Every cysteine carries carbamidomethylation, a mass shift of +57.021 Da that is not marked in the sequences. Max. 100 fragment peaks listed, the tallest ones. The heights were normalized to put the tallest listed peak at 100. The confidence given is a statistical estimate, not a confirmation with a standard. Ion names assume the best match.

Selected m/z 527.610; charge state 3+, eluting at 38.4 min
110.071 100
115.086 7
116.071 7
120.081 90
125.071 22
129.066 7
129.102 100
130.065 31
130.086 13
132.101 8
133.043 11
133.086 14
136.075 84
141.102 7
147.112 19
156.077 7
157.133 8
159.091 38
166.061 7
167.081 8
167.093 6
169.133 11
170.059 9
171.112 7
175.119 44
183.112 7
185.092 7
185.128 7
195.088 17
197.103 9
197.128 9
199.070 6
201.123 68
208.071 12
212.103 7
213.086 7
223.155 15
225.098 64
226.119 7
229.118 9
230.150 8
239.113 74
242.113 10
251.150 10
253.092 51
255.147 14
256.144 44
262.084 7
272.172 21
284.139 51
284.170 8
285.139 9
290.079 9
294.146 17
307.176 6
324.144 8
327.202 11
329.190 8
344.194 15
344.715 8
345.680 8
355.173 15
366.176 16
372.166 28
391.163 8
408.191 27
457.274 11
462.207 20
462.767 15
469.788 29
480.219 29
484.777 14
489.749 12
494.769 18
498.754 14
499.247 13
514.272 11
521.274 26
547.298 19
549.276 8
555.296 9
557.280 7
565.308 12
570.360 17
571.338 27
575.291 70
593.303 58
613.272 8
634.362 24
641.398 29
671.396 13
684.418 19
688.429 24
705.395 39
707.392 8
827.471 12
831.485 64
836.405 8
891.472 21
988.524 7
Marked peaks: y1 = 147.112, y2 = 294.146, y3 = 408.191, y4 = 521.274, y5 = 634.362, y6 = 705.395, y7 = 891.472, y8 = 988.524, y8 2+ = 494.769, b2 = 239.113, b4 2+ = 212.103, b5 = 480.219, b6 = 593.303, b7 2+ = 345.680, y1-H2O = 129.102, y1-NH3 = 130.086, y2-CH4SO = 230.150, y3-CH4SO = 344.194, y3-NH3 = 391.163, y4-CH4SO = 457.274, y5-CH4SO = 570.360, y6-CH4SO = 641.398, y7-CH4SO = 827.471, y8-CH4SO 2+ = 462.767, b5-H2O = 462.207, b6-H2O = 575.291, a6 = 565.308, int. PSG = 242.113, int. PWA = 355.173, imm H = 110.071, imm W = 159.091
Best hit: HTPSGIPWALLNM[Oxidation]K - fairly high
Calculated mass: 1579.8181 Da; Explained intensity: 41%; Protein's organism: Homo sapiens; Observed mass: 1579.808 Da

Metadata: The sample was prepared from Homo sapiens. The sample: material: urine; clinical group: healthy; extract: protein fraction (ultrafiltration retentate, digested); fraction: fraction 7-9; method: LC-MS/MS, Q Exactive. The experiment used HCD for fragmentation.